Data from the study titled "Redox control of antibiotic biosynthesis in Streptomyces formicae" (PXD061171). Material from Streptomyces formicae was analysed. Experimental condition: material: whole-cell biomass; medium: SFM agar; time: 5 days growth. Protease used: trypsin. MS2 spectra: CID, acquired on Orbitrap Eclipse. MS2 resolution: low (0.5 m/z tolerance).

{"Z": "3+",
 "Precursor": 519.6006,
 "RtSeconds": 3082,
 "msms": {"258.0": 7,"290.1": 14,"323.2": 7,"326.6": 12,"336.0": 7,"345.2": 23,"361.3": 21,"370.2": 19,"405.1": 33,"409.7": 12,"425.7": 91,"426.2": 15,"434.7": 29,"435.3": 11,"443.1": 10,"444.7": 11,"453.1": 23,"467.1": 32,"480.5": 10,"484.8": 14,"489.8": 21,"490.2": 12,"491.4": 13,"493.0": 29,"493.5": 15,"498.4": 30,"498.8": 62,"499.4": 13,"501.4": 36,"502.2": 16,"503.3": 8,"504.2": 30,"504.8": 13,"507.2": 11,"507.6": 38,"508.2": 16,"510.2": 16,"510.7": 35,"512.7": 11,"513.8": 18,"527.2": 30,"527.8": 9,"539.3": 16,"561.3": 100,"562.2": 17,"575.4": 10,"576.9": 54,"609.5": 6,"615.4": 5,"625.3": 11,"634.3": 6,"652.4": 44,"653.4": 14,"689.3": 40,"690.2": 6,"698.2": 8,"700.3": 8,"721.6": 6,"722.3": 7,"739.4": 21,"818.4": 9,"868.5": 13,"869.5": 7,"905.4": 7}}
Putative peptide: [TMTpro]-AYLSEQGVDDR
How sure: high
Also possible: none
Mods: a TMTpro tag on the N-terminus
Calculated monoisotopic mass: 1555.7803 Da
Mass error: -0.2 ppm
Explained intensity: 59%
Bonds covered: 8 of 10
Organism: Streptomyces formicae
Observed mass: 1555.780 Da
Order not fixed by the main ion series: A1-Y2, D10-R11
Explained peaks:
m/z 561.3: y5
m/z 425.7: b5-H2O++
m/z 498.8: b6++
m/z 576.9: b8++
m/z 652.4: b3
m/z 689.3: y6
m/z 405.1: y3
m/z 504.2: y4
m/z 527.2: b7++
m/z 434.7: b5++
m/z 453.1: y8++
m/z 345.2: y6++
m/z 489.8: b6-H2O++
m/z 739.4: b4
m/z 513.8: precursor-H2O+++
m/z 562.2: y5 13C
m/z 539.3: b2
m/z 510.2: y9++
m/z 653.4: b3 13C
m/z 290.1: y2
m/z 868.5: b5
m/z 409.7: y7++
m/z 625.3: b9-H2O++
m/z 818.4: y7
m/z 869.5: b5 13C
m/z 905.4: y8
m/z 690.2: y6 13C